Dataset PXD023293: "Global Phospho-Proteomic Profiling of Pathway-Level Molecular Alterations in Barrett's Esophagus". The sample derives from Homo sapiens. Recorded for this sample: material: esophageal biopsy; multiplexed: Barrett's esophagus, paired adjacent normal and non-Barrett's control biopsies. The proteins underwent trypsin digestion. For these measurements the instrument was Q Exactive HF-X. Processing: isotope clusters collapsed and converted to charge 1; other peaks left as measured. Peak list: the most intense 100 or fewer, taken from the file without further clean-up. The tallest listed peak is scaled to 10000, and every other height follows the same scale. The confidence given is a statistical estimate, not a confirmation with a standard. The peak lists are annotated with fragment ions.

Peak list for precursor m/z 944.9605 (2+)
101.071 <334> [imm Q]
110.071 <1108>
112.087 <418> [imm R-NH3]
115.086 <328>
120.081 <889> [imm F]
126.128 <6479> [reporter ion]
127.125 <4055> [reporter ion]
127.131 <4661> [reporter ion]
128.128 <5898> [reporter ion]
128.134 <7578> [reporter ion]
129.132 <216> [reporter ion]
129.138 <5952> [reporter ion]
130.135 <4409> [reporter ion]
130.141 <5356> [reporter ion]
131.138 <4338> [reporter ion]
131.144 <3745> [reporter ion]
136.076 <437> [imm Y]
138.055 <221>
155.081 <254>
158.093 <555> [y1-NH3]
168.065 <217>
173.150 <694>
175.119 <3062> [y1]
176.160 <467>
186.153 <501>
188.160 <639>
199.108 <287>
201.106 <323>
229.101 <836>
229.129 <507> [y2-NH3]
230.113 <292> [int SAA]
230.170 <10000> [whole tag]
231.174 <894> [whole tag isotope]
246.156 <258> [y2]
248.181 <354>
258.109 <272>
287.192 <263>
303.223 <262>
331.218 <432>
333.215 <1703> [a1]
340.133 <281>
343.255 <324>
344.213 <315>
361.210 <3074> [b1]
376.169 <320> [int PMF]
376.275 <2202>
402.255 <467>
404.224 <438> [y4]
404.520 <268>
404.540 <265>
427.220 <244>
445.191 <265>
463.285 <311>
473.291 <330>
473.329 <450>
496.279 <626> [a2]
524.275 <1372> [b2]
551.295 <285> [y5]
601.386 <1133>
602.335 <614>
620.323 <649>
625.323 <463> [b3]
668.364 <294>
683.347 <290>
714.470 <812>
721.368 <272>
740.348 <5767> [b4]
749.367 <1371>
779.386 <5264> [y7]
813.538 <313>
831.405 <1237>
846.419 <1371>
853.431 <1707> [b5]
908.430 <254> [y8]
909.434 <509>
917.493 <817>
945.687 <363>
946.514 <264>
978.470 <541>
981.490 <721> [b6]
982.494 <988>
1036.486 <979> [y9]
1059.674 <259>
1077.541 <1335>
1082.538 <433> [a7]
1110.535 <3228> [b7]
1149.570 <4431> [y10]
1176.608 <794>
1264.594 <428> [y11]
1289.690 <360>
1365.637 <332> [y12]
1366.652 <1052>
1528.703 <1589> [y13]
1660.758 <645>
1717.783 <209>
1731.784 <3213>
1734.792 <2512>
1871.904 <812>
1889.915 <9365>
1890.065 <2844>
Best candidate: [TMT6plex]-MYTDIQEPMFSAAR
Probability: 99%
Calculated mass: 1887.9062 Da
Precursor mass error: +0.1 ppm
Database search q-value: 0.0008
Neutral mass: 1887.906 Da
Residues whose order the peaks leave open: P8-M9, S11-A12